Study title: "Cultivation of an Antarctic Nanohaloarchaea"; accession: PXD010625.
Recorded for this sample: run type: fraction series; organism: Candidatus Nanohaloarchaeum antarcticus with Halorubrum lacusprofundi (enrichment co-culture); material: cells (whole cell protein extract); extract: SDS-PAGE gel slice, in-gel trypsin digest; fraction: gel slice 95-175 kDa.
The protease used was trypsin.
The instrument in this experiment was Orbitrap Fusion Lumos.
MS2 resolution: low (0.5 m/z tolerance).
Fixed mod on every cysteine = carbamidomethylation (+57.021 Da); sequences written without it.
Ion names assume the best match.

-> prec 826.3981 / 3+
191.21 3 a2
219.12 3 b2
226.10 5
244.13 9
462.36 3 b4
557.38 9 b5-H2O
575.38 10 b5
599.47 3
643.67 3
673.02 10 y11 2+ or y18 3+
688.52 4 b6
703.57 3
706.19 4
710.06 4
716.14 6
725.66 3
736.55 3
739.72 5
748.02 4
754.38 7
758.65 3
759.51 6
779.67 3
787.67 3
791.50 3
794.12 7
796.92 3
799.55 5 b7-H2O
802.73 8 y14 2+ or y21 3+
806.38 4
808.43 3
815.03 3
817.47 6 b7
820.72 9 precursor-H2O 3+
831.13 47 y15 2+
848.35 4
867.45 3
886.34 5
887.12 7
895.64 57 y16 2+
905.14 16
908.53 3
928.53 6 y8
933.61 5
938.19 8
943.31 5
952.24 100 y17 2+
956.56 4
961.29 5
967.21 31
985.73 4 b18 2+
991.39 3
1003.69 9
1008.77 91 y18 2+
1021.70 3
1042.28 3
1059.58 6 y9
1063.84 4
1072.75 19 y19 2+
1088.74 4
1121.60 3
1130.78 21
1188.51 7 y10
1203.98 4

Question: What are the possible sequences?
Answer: AFDKLLEGSGDREMSTTMAYVR
Confidence in the match: very strong
Competing matches: n/a

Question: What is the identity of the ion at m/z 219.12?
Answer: m/z 219.12 is b2: the first 2 residues (AF), charge 1+.

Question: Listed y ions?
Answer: y8, y9, y10, y15, y16, y17, y18 and y19.

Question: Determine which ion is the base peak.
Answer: The ion at m/z 952.24 is y17 2+, corresponding to the last 17 residues (LEGSGDREMSTTMAYVR), charge 2+.